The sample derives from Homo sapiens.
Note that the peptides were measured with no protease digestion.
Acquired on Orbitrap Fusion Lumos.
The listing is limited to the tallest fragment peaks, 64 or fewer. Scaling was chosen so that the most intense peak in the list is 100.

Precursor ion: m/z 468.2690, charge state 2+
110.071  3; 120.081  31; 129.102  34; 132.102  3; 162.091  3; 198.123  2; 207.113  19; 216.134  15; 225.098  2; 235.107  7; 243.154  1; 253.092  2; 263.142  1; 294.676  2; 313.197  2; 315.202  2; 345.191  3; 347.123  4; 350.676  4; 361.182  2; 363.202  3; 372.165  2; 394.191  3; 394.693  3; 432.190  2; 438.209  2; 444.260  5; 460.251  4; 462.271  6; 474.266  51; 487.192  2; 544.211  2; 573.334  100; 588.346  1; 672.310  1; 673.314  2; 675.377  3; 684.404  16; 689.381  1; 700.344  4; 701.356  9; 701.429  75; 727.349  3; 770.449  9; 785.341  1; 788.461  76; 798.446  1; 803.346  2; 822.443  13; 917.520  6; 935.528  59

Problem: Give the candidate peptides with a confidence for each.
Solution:
  FSKVGREL (0.99)

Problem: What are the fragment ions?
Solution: y5 (573.334), y7 (788.461), y6 (701.429), p (935.528), y4 (474.266), imm(F) (120.081), a2 (207.113), y6-NH3 (684.404), SK internal (216.134), y7-H2O (770.449), b2 (235.107), b4 (462.271), b4-H2O (444.260), y1 (132.102), b3 (363.202), b3-H2O (345.191), SKV internal (315.202), SK-H2O internal (198.123), VGR internal (313.197)